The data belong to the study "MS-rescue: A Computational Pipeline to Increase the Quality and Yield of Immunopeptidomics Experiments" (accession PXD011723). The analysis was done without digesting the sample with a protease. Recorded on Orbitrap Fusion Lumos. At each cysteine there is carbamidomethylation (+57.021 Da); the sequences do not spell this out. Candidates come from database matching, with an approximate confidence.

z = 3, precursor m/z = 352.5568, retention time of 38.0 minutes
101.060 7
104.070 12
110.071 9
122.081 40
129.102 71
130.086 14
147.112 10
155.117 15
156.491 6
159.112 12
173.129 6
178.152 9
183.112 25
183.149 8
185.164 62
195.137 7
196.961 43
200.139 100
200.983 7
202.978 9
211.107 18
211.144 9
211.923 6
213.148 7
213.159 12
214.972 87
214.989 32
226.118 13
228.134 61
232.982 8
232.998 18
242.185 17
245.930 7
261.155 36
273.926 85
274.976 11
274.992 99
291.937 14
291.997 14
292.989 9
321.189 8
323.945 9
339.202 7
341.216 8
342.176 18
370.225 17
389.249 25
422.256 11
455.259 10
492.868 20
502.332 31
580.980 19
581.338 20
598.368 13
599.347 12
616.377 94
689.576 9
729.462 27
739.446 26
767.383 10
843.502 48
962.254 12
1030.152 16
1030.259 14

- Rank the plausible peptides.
  #1 VININLKNK (0.99)

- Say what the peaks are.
  129.102: y1-H2O | 130.086: y1-NH3 | 147.112: y1 | 185.164: a2 | 213.159: b2 | 261.155: y2 | 341.216: internal-INI | 342.176: internal-NIN | 389.249: y3 | 422.256: y7++ | 455.259: internal-ININ | 502.332: y4 | 599.347: y5-NH3 | 616.377: y5 | 729.462: y6 | 843.502: y7

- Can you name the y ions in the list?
  y1, y2, y3, y4, y5, y6 and y7.

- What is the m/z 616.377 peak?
  The peak at m/z 616.377 belongs to y5, i.e. the last 5 residues (NLKNK), charge 1+.

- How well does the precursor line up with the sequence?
  The calculated m/z is 352.5572, so the error is -1.2 ppm.